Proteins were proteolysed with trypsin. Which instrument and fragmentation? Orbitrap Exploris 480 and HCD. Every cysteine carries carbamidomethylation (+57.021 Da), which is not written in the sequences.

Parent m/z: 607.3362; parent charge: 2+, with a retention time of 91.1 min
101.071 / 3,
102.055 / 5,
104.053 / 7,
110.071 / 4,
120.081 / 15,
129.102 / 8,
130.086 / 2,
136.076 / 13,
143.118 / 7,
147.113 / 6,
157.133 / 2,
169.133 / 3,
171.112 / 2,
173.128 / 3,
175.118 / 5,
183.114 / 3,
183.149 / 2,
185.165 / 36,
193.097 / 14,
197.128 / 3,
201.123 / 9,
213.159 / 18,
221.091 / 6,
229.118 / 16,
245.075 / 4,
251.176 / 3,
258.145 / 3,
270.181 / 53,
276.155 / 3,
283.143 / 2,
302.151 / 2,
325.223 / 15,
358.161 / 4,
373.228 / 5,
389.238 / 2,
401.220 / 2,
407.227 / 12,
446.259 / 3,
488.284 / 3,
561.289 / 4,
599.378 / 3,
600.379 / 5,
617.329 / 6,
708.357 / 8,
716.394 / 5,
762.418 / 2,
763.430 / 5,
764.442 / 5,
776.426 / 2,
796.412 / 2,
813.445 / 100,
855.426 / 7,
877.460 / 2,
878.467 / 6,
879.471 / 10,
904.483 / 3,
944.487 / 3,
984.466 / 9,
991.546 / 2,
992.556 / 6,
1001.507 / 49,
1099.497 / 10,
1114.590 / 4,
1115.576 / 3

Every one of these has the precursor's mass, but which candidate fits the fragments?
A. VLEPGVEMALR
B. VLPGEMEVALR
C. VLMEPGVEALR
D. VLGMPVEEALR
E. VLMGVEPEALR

VLGMPVEEALR, labeled D. Matched b and y ions per candidate: 5 for A, 5 for B, 6 for C, 13 for D and 9 for E.

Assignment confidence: 99%
Assignments:
813.45 y(7)
270.18 b(3)
1001.51 y(9)
185.17 a(2)
213.16 b(2)
407.23 y(7)++
104.05 Imm-M
855.43 b(8)
143.12 internal LG-CO
617.33 y(5)
102.06 Imm-E
373.23 a(4)
175.12 y(1)
716.39 y(6)
1114.59 y(10)
169.13 internal PV-CO
944.49 y(8)
197.13 internal PV
488.28 y(4)
171.11 internal LG
401.22 b(4)
796.41 y(7)-NH3
302.15 internal LGM
Another precursor seems to contribute: IDEFFDAVEK, charge 2, m/z 606.79; its peaks: y(1) 147.11, b(2) 229.12, y(2) 276.16, b(3) 358.16, y(4) 446.26, y(5) 561.29, y(6) 708.36, y(8) 984.47, y(9) 1099.50